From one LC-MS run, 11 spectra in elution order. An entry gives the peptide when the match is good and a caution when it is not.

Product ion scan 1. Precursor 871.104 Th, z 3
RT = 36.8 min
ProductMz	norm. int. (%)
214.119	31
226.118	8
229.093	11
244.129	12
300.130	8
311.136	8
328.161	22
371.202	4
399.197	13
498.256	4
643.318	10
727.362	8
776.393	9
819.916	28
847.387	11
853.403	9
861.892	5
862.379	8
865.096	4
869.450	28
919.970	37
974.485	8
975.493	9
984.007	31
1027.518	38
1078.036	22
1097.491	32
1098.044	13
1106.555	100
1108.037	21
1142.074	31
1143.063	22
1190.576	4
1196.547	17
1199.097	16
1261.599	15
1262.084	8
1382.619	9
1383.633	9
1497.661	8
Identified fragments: 776.393 -> y12(2+); 819.916 -> y13(2+); 869.450 -> y14(2+); 919.970 -> y15(2+); 984.007 -> y16(2+); 1027.518 -> y17(2+); 1078.036 -> y18(2+); 1106.555 -> y19(2+); 1142.074 -> y20(2+); 1199.097 -> y21(2+); 214.119 -> b2; 328.161 -> b3; 399.197 -> b4; 975.493 -> y16-NH3(2+); 1098.044 -> y19-NH3(2+); 1190.576 -> y21-NH3(2+); 311.136 -> b3-NH3; 371.202 -> a4; 865.096 -> prec-NH3(3+); 229.093 -> internal-NN; 300.130 -> internal-NNA
Proposed peptide: VNNAGTSQTVSVVVQYRPEEYNR at M+1, 0.90

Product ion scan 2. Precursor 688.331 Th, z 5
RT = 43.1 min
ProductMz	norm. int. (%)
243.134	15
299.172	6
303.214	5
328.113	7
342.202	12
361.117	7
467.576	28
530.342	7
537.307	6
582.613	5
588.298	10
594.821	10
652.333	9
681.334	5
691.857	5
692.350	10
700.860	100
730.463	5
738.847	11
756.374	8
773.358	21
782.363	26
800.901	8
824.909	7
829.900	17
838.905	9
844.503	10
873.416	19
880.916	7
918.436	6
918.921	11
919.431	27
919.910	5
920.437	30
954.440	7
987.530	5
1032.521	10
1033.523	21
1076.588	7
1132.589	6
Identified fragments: 303.214 -> y2; 530.342 -> y4; 730.463 -> y6; 844.503 -> y7; 537.307 -> y9(2+); 594.821 -> y10(2+); 652.333 -> y11(2+); 700.860 -> y12(2+); 467.576 -> y12(3+); 800.901 -> y14(2+); 880.916 -> y15(2+); 299.172 -> b3; 681.334 -> b12(2+); 738.847 -> b13(2+); 782.363 -> b14(2+); 838.905 -> b15(2+); 918.921 -> b16(2+); 954.440 -> b17(2+); 691.857 -> y12-H2O(2+); 692.350 -> y12-NH3(2+); 756.374 -> y13-H2O(2+); 829.900 -> b15-H2O(2+); 243.134 -> internal-LE; 328.113 -> internal-PDD; 361.117 -> internal-C[+57.0215]AE
Proposed peptide: AVQLNFHDGHLEDSIC[+57.0215]AEPDDTQNSLNIKR at M+1, 0.99

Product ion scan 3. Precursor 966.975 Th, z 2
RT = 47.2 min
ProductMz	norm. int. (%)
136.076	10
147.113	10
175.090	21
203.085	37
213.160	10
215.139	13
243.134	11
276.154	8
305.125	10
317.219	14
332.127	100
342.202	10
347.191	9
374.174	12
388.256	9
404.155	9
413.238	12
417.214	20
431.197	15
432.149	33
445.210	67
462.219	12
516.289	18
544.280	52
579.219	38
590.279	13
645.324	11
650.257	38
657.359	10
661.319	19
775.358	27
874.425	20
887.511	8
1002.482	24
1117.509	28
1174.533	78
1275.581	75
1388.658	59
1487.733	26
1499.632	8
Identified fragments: 147.113 -> y1; 276.154 -> y2; 347.191 -> y3; 462.219 -> y4; 590.279 -> y5; 661.319 -> y6; 775.358 -> y7; 874.425 -> y8; 1002.482 -> y9; 1117.509 -> y10; 1174.533 -> y11; 1275.581 -> y12; 1388.658 -> y13; 1487.733 -> y14; 203.085 -> b2; 332.127 -> b3; 445.210 -> b4; 544.280 -> b5; 657.359 -> b6; 175.090 -> a2; 417.214 -> a4; 516.289 -> a5; 213.160 -> internal-IV; 215.139 -> internal-LT; 243.134 -> internal-EI; 342.202 -> internal-EIV; 374.174 -> internal-MEI
Proposed peptide: AMEIVLTGN[+0.9840]QVNAQDAEK at M+1, 0.90

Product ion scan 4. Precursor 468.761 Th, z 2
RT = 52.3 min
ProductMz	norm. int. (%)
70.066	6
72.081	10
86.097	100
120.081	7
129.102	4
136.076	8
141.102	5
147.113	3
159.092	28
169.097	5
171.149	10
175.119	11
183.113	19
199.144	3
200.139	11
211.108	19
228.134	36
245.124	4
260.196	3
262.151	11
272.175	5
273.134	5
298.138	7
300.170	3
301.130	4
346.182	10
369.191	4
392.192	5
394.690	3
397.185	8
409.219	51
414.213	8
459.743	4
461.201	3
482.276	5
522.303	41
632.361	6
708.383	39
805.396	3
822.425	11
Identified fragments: 175.119 -> y1; 262.151 -> y2; 409.219 -> y3; 522.303 -> y4; 708.383 -> y5; 822.425 -> y6; 228.134 -> b2; 414.213 -> b3; 245.124 -> y2-NH3; 392.192 -> y3-NH3; 346.182 -> y5-NH3(2+); 805.396 -> y6-NH3; 211.108 -> b2-NH3; 397.185 -> b3-NH3; 200.139 -> a2; 459.743 -> prec-NH3(2+); 272.175 -> internal-WL-CO; 273.134 -> internal-NW-CO; 300.170 -> internal-WL; 301.130 -> internal-NW; 86.097 -> Imm-L/I; 120.081 -> Imm-F; 159.092 -> Imm-W
Proposed peptide: LNWLFSR at M+1, 0.99

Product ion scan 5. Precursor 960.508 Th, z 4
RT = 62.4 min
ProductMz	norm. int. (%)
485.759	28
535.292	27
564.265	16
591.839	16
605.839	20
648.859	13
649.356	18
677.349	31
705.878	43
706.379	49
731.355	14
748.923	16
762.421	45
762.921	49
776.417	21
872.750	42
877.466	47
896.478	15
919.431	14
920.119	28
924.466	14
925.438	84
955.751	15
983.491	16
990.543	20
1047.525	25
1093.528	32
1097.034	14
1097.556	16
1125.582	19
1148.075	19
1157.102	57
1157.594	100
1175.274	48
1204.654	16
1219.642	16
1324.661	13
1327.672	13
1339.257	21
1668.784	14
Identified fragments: 564.265 -> y5; 677.349 -> y6; 776.417 -> y7; 877.466 -> y8; 990.543 -> y9; 1219.642 -> y12; 896.478 -> y17(2+); 1157.102 -> y22(2+); 1327.672 -> y25(2+); 485.759 -> b9(2+); 535.292 -> b10(2+); 591.839 -> b11(2+); 648.859 -> b12(2+); 705.878 -> b13(2+); 762.421 -> b14(2+); 1148.075 -> y22-H2O(2+); 649.356 -> b12(2+) isotope; 706.379 -> b13(2+) isotope; 762.921 -> b14(2+) isotope; 1157.594 -> y22(2+) isotope
Proposed peptide: AELPSHVVHVLNNLPTSVHPM[+15.9949]SQLSAAITVLNSESK at M+3, 0.85

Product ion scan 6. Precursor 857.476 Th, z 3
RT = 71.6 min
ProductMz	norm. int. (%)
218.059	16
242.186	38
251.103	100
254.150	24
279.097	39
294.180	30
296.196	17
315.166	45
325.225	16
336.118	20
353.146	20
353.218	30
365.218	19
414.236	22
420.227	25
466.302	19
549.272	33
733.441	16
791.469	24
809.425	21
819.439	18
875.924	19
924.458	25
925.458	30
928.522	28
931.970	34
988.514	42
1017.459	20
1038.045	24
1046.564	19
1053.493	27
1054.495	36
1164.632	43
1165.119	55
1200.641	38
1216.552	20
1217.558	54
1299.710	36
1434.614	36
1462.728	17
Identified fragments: 294.180 -> y2; 365.218 -> y3; 791.469 -> y7; 928.522 -> y8; 1462.728 -> y13; 931.970 -> y17(2+); 988.514 -> y18(2+); 1038.045 -> y19(2+); 1164.632 -> y22(2+); 242.186 -> b2; 1046.564 -> b20(2+); 254.150 -> internal-GPV; 296.196 -> internal-PVV; 353.218 -> internal-GPVV
Proposed peptide: LKGPVVILDTAC[+57.0215]SSSLHALELAFK at M+1, 0.90

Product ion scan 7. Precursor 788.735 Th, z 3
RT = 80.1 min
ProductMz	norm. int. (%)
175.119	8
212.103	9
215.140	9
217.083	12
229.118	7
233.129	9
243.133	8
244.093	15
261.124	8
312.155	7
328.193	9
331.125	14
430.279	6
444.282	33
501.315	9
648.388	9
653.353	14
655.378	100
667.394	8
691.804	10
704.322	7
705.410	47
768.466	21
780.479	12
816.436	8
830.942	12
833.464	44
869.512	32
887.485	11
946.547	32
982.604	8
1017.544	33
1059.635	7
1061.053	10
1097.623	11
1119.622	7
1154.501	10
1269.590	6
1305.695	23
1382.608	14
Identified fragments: 444.282 -> y4; 655.378 -> y6; 328.193 -> y6(2+); 768.466 -> y7; 869.512 -> y8; 982.604 -> y9; 1097.623 -> y10; 830.942 -> y15(2+); 887.485 -> y16(2+); 1017.544 -> y18(2+); 1061.053 -> y19(2+); 244.093 -> b3; 331.125 -> b4; 704.322 -> b7; 1154.501 -> b11; 1382.608 -> b13; 212.103 -> internal-PN; 215.140 -> internal-LT; 217.083 -> internal-ES; 229.118 -> internal-LD; 233.129 -> internal-PY-CO; 243.133 -> internal-IE; 261.124 -> internal-PY
Proposed peptide: GGESPYLGEIELDLTLPNPSLK with a sodium ion in place of a proton (+21.982 Da) (unlocalised), 0.90

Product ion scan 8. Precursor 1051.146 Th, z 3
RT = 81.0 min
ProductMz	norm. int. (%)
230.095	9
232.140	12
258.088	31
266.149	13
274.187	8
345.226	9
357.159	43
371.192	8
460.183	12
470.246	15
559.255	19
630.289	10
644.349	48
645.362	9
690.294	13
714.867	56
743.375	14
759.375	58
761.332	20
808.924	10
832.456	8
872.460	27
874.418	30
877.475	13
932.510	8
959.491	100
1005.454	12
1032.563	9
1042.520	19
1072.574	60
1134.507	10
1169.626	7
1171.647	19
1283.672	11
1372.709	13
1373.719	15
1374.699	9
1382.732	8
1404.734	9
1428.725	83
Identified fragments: 274.187 -> y2; 345.226 -> y3; 644.349 -> y6; 759.375 -> y7; 872.460 -> y8; 959.491 -> y9; 1072.574 -> y10; 1171.647 -> y11; 1428.725 -> y13; 714.867 -> y13(2+); 460.183 -> b5; 559.255 -> b6; 690.294 -> b7; 761.332 -> b8; 874.418 -> b9; 1005.454 -> b10; 1134.507 -> b11; 230.095 -> internal-PC[+57.0215]-CO; 258.088 -> internal-PC[+57.0215]; 357.159 -> internal-PC[+57.0215]V; 371.192 -> internal-AEAV; 470.246 -> internal-PC[+57.0215]VI
Proposed peptide: MGAEAVMALMEADDSAEPC[+57.0215]VISLDGNQAVR at M+1, 0.99

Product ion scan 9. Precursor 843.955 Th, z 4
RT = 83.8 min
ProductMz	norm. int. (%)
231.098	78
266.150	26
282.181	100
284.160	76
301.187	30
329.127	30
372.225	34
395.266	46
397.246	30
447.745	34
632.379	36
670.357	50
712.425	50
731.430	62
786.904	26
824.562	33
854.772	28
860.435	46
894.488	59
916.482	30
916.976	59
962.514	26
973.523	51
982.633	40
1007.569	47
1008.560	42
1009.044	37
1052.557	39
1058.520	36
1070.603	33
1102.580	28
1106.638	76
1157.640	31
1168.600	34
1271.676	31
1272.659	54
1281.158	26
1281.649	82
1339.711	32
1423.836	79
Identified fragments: 301.187 -> y3; 372.225 -> y4; 632.379 -> y6; 1070.603 -> y10; 1157.640 -> y11; 1272.659 -> y12; 786.904 -> y14(2+); 860.435 -> y15(2+); 916.976 -> y16(2+); 973.523 -> y17(2+); 1009.044 -> y18(2+); 1052.557 -> y19(2+); 1168.600 -> y21(2+); 1281.649 -> y23(2+); 854.772 -> y23(3+); 284.160 -> b3-H2O; 397.246 -> b4-H2O; 282.181 -> internal-PIA; 395.266 -> internal-LPIA
Proposed peptide: LTSLPIALPEMTSALLFYHN[+0.9840]SPNQVFIAGPK at M+2, 0.90

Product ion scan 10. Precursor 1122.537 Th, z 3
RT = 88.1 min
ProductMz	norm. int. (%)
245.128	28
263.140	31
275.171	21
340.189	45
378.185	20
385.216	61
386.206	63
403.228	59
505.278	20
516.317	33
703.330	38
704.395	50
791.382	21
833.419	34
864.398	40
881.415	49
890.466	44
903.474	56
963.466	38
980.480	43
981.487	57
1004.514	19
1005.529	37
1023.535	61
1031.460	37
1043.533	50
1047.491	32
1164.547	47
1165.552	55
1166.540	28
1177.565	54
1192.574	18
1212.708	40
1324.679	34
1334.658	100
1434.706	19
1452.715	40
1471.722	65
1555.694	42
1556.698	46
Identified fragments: 275.171 -> y2; 403.228 -> y3; 516.317 -> y4; 704.395 -> y6; 890.466 -> y7; 1004.514 -> y8; 1164.547 -> y9; 1334.658 -> y11; 378.185 -> b3; 881.415 -> b7; 980.480 -> b8; 386.206 -> y3-NH3; 864.398 -> b7-NH3; 963.466 -> b8-NH3; 340.189 -> internal-PIE; 703.330 -> internal-PIEFTD; 981.487 -> b8 isotope; 1165.552 -> y9 isotope
Proposed peptide: VMFFLNEVPIEFTDC[+57.0215]SVGLC[+57.0215]NWSTIQQK at M+3, 0.90

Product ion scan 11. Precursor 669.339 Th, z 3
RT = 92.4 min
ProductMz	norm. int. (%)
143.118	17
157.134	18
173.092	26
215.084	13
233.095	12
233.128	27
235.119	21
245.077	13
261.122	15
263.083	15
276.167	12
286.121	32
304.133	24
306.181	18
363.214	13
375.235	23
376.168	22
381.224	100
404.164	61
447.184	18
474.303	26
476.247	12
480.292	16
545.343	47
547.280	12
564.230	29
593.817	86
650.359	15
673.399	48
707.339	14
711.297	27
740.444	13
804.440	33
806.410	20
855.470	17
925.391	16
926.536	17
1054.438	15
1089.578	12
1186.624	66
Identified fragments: 381.224 -> y3; 480.292 -> y4; 740.444 -> y6; 855.470 -> y7; 1089.578 -> y9; 1186.624 -> y10; 593.817 -> y10(2+); 650.359 -> y11(2+); 404.164 -> b3; 363.214 -> y3-H2O; 263.083 -> a2; 376.168 -> a3; 173.092 -> internal-TA; 215.084 -> internal-MT-H2O; 233.095 -> internal-MT; 233.128 -> internal-PY-CO; 235.119 -> internal-PH; 261.122 -> internal-PY; 286.121 -> internal-MTA-H2O; 304.133 -> internal-MTA; 447.184 -> internal-PYAD; 707.339 -> internal-PYADFL
Proposed peptide: C[+39.9949]FIMTALPYADFLVPHK, 0.70

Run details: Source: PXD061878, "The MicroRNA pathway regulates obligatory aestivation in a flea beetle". In terms of species, the sample is from Psylliodes chrysocephalus. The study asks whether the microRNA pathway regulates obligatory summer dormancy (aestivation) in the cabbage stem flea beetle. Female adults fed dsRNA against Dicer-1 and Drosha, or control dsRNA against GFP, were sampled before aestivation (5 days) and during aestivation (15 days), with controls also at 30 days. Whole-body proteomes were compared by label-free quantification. The protease here was trypsin. Acquired on Q Exactive with HCD.